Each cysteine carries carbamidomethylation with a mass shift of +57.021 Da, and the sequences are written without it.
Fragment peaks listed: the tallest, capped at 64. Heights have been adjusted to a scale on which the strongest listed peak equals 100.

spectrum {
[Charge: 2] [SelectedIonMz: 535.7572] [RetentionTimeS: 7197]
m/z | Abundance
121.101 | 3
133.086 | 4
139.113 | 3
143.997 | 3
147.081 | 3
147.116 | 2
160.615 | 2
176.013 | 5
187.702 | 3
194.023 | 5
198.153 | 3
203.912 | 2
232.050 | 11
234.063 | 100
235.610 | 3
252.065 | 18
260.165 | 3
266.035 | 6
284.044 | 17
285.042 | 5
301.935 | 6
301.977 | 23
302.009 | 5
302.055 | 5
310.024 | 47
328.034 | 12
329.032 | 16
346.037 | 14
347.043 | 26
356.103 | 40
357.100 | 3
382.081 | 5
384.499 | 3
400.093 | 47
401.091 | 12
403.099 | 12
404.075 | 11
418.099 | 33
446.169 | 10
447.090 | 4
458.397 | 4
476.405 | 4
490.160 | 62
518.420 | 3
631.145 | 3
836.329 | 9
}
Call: EMGQHVQNK (low)
Precursor neutral mass: 1069.500 Da
Interpreted peaks:
- 446.169: b(4)

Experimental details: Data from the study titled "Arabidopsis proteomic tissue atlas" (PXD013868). Origin (species): Arabidopsis thaliana. Recorded for this sample: strain: Columbia-0; genotype: wild type. The proteins underwent trypsin digestion. Tandem mass spectra were obtained on Q Exactive HF by means of HCD fragmentation.